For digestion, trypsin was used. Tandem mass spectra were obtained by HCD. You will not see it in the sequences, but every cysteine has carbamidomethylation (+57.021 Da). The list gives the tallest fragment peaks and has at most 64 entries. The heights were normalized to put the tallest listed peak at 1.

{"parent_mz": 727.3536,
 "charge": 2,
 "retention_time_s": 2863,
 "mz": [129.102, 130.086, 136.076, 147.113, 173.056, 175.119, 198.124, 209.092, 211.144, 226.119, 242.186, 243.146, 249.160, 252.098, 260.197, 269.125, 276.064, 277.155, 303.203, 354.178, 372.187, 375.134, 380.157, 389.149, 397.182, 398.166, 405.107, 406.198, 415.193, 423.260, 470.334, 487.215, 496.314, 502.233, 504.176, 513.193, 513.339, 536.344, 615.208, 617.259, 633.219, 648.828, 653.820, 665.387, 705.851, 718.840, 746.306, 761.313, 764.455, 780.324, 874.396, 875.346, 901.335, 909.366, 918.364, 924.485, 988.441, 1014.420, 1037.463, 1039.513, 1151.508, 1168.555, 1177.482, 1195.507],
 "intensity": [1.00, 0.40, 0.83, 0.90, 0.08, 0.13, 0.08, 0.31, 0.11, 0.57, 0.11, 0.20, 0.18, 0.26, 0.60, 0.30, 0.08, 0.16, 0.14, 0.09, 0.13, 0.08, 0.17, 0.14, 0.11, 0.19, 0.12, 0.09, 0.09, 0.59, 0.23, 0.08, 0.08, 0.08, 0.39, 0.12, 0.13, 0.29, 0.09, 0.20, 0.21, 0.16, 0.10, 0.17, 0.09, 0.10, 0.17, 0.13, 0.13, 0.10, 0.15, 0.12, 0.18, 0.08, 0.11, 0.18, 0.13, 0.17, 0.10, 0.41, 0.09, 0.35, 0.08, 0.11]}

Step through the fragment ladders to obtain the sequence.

Precursor record: m/z 727.3536 | charge 2+ | neutral mass 1452.693 Da.

From a start of water plus a proton (19.018), the y ions read from the C-terminal end:
y1 147.113: +128.095 = K
y2 260.197: +113.084 = L/I
y3 423.260: +163.063 = Y
y4 536.344: +113.084 = L/I
y5 665.387: +129.043 = E
y6 764.455: +99.068 = V
y7 924.485: +160.030 = C(+57.02)
y8 1039.513: +115.028 = D
y9 1168.555: +129.042 = E
Mass difference, last y ion to MH+: 285.14 = a gap that may be E + R, or V + W (this step gives no order)

b series read N-terminus first; origin at a proton (1.007):
b? 415.193: +414.186 = a gap that this step does not resolve
b? 918.364: +503.171 = a gap that this step does not resolve

That gives [285.14 Da]EDCVELYLK; these steps do not settle the rest. L is written for L/I.

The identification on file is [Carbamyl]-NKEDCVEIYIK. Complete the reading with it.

[Carbamyl]-NK weighs 285.144, for the gap of 285.14.
Total: 1452.692 Da calculated, 1452.693 Da from the precursor.

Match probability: 99%
Marked peaks:
mz,ion
129.102,y1-H2O
130.086,y1-NH3
136.076,imm Y
147.113,y1
242.186,y2-H2O
249.160,int. IY-CO
260.197,y2
269.125,b2-NH3
276.064,int. DC
277.155,int. IY
375.134,int. DCV
389.149,int. CVE
397.182,b3-H2O
398.166,b3-NH3
405.107,int. EDC
406.198,int. EIY
415.193,b3
423.260,y3
502.233,int. CVEI
504.176,int. EDCV
513.193,b4-NH3
536.344,y4
648.828,y10++
665.387,y5
718.840,precursor-NH3++
764.455,y6
901.335,b7-NH3
918.364,b7
924.485,y7
1014.420,b8-NH3
1039.513,y8
1168.555,y9
1177.482,b9-NH3